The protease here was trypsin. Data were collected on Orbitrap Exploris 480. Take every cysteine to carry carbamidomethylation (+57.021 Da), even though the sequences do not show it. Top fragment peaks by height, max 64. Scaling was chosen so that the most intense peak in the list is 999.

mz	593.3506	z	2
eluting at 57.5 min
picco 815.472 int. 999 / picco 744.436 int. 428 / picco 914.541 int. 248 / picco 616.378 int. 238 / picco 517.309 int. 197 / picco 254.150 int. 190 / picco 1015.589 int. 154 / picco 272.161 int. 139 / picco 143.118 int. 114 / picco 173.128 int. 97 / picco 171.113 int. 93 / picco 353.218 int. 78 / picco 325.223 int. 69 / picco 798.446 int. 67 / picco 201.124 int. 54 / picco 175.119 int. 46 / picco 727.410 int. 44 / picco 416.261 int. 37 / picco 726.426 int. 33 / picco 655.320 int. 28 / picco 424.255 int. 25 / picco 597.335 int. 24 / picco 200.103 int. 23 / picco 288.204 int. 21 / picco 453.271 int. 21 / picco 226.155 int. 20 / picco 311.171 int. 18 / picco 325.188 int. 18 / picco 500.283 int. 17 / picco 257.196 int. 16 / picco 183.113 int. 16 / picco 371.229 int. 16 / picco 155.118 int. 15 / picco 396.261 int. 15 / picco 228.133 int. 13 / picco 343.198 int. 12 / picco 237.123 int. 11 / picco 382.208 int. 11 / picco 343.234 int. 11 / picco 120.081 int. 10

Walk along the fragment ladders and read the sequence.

Charge 2+ and m/z 593.3506 put the neutral mass of the precursor at 1184.687 Da.

y ladder (C-terminus first), start = water + proton (19.018):
y1 175.119: +156.101 = R
y2 288.204: +113.085 = L/I
y3 416.261: +128.057 = Q
y4 517.309: +101.048 = T
y5 616.378: +99.069 = V
y6 744.436: +128.058 = Q
y7 815.472: +71.036 = A
y8 914.541: +99.069 = V
y9 1015.589: +101.048 = T
Delta (MH+ - last y): 170.10 = perhaps A + V, or G + L/I (order unknown)

From a start of one proton (1.007), the b ions read from the N-terminal end:
b2 171.113: +170.106 = perhaps A + V, or G + L/I (order unknown)
b3 272.161: +101.048 = T
b4 371.229: +99.068 = V

Result: <gap 170.106>TVAQVTQLR, incomplete where a mass is shown. L is written for L/I.

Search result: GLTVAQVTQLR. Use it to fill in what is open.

170.106: GL, 170.106 by calculation
Calculated mass 1184.688 Da; observed 1184.687 Da.

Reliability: confident
Identified fragments:
| m/z | ion |
|---|---|
| 143.118 | a2 |
| 171.113 | b2 |
| 173.128 | internal TV-CO |
| 175.119 | y1 |
| 183.113 | internal TV-H2O |
| 200.103 | internal AQ |
| 201.124 | internal TV |
| 228.133 | internal QV |
| 254.150 | b3-H2O |
| 272.161 | b3 |
| 288.204 | y2 |
| 325.188 | internal TQL-H2O |
| 343.198 | internal TQL |
| 343.234 | a4 |
| 353.218 | b4-H2O |
| 371.229 | b4 |
| 416.261 | y3 |
| 424.255 | b5-H2O |
| 500.283 | y4-NH3 |
| 517.309 | y4 |
| 616.378 | y5 |
| 726.426 | y6-H2O |
| 727.410 | y6-NH3 |
| 744.436 | y6 |
| 798.446 | y7-NH3 |
| 815.472 | y7 |
| 914.541 | y8 |
| 1015.589 | y9 |